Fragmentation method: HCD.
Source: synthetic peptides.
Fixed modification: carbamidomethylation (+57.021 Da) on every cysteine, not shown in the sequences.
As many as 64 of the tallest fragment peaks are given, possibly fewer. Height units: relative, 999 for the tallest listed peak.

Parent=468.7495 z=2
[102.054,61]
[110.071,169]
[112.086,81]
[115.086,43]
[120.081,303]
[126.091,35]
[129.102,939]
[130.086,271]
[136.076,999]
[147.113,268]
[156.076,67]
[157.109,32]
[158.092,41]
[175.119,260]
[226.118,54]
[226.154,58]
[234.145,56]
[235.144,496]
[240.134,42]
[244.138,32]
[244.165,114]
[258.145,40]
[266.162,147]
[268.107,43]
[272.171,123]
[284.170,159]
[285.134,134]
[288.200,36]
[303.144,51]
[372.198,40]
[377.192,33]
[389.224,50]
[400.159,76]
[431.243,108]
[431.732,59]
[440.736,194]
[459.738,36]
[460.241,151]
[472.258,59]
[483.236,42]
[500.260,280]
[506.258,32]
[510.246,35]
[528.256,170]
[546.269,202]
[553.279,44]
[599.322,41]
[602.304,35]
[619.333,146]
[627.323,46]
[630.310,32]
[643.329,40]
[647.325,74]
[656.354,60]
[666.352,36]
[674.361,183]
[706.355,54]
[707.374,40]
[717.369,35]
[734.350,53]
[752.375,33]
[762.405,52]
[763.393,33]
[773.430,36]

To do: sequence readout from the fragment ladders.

Charge 2+ and m/z 468.7495 put the neutral mass of the precursor at 935.484 Da.

y ladder, starting at 19.018 for water plus a proton, read from the C-terminus:
y1 147.113: +128.095 = K
y2 284.170: +137.057 = H
y3 431.243: +147.073 = F
y4 546.269: +115.026 = D
y5 674.361: +128.092 = K
y6 773.430: +99.069 = V
Difference between MH+ and the last y ion: 163.06 = Y

The peptide YVKDFHK is the match, with a theoretical mass of 935.487 Da.

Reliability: high, 99%
Annotated peaks: imm(H) at 110.071, imm(F) at 120.081, y1-H2O at 129.102, y1-NH3 at 130.086, imm(Y) at 136.076, y1 at 147.113, a2 at 235.144, y2-H2O at 266.162, y2 at 284.170, int(FH) at 285.134, int(DFH) at 400.159, y3 at 431.243, prec-H2O 2+ at 459.738, prec-NH3 2+ at 460.241, b4 at 506.258, y4-H2O at 528.256, y4 at 546.269, y5-H2O at 656.354, y5 at 674.361, y6 at 773.430